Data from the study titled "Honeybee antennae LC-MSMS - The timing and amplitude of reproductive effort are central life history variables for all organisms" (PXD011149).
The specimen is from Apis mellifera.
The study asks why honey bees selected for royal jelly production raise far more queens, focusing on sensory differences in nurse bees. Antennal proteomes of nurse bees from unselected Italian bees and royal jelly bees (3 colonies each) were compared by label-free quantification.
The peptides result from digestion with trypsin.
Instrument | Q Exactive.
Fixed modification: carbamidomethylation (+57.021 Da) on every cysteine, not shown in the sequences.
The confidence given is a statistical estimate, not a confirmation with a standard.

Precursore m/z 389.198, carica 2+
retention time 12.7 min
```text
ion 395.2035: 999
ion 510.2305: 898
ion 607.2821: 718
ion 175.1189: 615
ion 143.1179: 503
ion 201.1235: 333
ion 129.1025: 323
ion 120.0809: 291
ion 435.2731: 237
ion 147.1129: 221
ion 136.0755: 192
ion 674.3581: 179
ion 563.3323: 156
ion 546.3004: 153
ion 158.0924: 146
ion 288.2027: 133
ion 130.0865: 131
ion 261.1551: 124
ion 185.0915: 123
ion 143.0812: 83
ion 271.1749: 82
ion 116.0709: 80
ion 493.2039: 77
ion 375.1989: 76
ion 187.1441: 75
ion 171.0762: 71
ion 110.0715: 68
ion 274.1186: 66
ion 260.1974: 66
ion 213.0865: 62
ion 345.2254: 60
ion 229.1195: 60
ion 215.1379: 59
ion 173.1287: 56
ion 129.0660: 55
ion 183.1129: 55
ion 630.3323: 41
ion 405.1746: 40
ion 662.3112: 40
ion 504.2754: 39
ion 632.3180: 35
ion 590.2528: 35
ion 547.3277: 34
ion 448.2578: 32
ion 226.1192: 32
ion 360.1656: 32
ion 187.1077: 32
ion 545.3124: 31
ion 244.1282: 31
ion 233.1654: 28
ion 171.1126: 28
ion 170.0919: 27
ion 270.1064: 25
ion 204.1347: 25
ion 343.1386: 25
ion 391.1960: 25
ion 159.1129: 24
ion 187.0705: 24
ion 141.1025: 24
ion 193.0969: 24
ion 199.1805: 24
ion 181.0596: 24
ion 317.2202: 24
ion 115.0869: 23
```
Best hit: GIPDGYR (confidence 90%)
Modifications: none | Formula: C34H52N10O11 | Theoretical neutral mass: 776.3817 Da | Share of listed intensity explained: 52% | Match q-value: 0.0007 | Protein match: Catalase (Cat, A0A7M7L745) | Residues the ladder does not order: G1-I2, G5-Y6
Matched peaks:
136.08 → imm Y
143.12 → a(2)
158.09 → y(1)-NH3
171.11 → b(2)
175.12 → y(1)
185.09 → internal PD-CO
213.09 → internal PD
270.11 → internal PDG
395.20 → y(3)
493.20 → y(4)-NH3
510.23 → y(4)
590.25 → y(5)-NH3
607.28 → y(5)